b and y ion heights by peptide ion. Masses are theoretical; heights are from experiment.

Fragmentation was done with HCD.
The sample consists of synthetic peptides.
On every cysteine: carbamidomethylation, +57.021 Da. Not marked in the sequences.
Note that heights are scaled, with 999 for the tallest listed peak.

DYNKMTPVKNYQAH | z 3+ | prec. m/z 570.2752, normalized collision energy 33
156.077 999 y1
227.114 164 y2
279.098 110 b2
355.172 41 y3
380.690 123 y6++
393.140 55 b3
478.751 219 y8++
518.236 82 y4
521.235 55 b4
529.275 55 y9++
594.795 68 y10++
632.279 192 y5
652.276 68 b5
658.843 110 y11++
715.864 137 y12++
753.324 301 b6
760.374 164 y6
949.445 55 b8
956.495 123 y8
1057.542 41 y9
1188.583 27 y10

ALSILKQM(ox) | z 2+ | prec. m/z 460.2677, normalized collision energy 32
166.053 60 y1
185.128 529 b2
272.160 180 b3
294.112 420 y2
324.691 20 y5++
385.245 20 b4
422.207 689 y3
535.291 999 y4
648.375 200 y5
735.407 669 y6

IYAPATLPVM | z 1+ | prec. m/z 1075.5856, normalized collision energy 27
277.155 67 b2
346.180 866 y3
348.192 200 b3
445.245 55 b4
459.264 355 y4
516.282 122 b5
617.329 843 b6
728.401 877 y7
730.413 999 b7
799.438 211 y8
926.535 67 b9

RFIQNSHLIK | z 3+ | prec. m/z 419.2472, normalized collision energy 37
147.113 709 y1
255.674 90 y4++
260.197 200 y2
273.163 60 b4++
299.190 30 y5++
304.177 999 b2
330.185 20 b5++
373.281 170 y3
373.701 60 b6++
417.261 929 b3
442.230 180 b7++
510.340 110 y4
545.319 629 b4
597.372 70 y5
659.362 440 b5
746.394 679 b6
883.453 130 b7

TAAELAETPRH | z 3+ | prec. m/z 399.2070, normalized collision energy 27
156.077 130 y1
173.092 999 b2
205.119 60 y3++
244.129 100 b3
255.643 60 y4++
312.178 30 y2
320.164 50 y5++
355.683 130 y6++
373.172 70 b4
409.231 609 y3
412.225 330 y7++
476.746 120 y8++
486.256 60 b5
510.278 539 y4
512.265 240 y9++
547.783 60 y10++
557.293 30 b6
639.321 659 y5
710.358 789 y6
823.442 320 y7
952.485 30 y8

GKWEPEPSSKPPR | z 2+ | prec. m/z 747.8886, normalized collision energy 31
175.119 40 y1
186.124 170 b2
369.224 180 y3
372.203 130 b3
384.722 60 y7++
456.217 20 b8++
497.319 20 y4
497.769 150 y9++
501.246 300 b4
562.291 20 y10++
584.352 10 y5
655.330 80 y11++
719.378 20 y12++
727.341 70 b6
768.436 290 y7
897.479 30 y8
994.532 999 y9
1123.574 200 y10
1126.553 40 b10
1309.654 100 y11

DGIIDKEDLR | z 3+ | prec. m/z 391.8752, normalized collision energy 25
173.056 60 b2
175.119 70 y1
286.140 60 b3
288.203 320 y2
330.687 150 y5++
388.201 400 y6++
399.224 10 b4
403.230 50 y3
444.743 999 y7++
501.285 130 y8++
529.796 130 y9++
532.273 110 y4
660.367 70 y5
771.388 10 b7
775.394 140 y6
888.479 10 y7

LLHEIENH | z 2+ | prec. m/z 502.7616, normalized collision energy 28
156.077 180 y1
227.175 40 b2
270.120 90 y2
364.234 150 b3
389.678 999 y6++
399.162 40 y3
446.220 180 y7++
493.277 70 b4
512.246 120 y4
606.361 30 b5
641.289 210 y5
735.404 40 b6
778.348 210 y6
849.446 50 b7
891.432 20 y7

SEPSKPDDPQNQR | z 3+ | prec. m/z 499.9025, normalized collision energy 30
175.119 20 y1
217.082 330 b2
303.178 30 y2
321.670 190 y5++
417.220 100 y3
485.223 100 y8++
545.279 60 y4
549.270 180 y9++
592.786 120 y10++
641.313 999 y11++
642.332 599 y5
757.359 100 y6
856.368 20 b8
872.386 30 y7
969.438 569 y8